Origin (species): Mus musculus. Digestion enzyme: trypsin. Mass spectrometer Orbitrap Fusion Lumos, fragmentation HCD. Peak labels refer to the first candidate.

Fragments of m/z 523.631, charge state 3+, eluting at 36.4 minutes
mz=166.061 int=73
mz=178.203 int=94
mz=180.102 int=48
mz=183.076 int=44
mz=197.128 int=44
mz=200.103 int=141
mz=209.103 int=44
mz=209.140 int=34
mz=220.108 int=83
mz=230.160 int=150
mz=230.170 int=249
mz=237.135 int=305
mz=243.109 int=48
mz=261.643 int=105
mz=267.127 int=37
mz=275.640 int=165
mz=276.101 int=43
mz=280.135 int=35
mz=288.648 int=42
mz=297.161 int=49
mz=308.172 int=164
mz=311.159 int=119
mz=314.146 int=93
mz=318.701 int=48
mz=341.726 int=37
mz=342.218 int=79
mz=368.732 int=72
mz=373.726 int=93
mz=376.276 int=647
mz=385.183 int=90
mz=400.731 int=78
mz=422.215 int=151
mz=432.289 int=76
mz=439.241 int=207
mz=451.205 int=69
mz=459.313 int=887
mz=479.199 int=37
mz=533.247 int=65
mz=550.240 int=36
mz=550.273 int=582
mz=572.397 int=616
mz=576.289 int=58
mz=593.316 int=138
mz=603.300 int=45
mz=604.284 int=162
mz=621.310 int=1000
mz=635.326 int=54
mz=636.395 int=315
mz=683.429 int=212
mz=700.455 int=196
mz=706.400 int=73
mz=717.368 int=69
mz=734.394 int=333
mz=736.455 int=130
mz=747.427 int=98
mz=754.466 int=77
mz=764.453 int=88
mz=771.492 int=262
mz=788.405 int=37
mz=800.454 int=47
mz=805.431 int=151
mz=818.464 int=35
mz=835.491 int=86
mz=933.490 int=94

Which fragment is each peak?
376.276 = y1+ +K[+229.1629], 636.395 = y3+ +LM[+15.9949], 318.701 = y3++, 764.453 = y4+ +Q, 835.491 = y5+ +A, 237.135 = b2+ +VH, 308.172 = b3+ +A, 422.215 = b4+ +N, 550.273 = b5+ +Q, 275.640 = b5++, 621.310 = b6+ +A, 311.159 = b6++, 734.394 = b7+ +I, 805.431 = b8+ +A, 933.490 = b9+ +Q, 459.313 = y2-CH4SO+, 572.397 = y3-CH4SO+, 700.455 = y4-CH4SO+, 747.427 = y4-NH3+, 771.492 = y5-CH4SO+, 818.464 = y5-NH3+, 533.247 = b5-NH3+, 267.127 = b5-NH3++, 603.300 = b6-H2O+, 604.284 = b6-NH3+, 717.368 = b7-NH3+, 788.405 = b8-NH3+, 209.140 = a2+, 593.316 = a6+, 706.400 = a7+, 200.103 = internal-QA, 209.103 = internal-HA, 243.109 = internal-NQ, 314.146 = internal-ANQ, 385.183 = internal-ANQA, 451.205 = internal-HANQ, 230.170 = intact tag

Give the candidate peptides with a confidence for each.
  VHANQAIAQLM[+15.9949]K[+229.1629]	0.99

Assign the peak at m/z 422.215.
m/z 422.215: b4+, the first 4 residues (VHAN), charge 1+.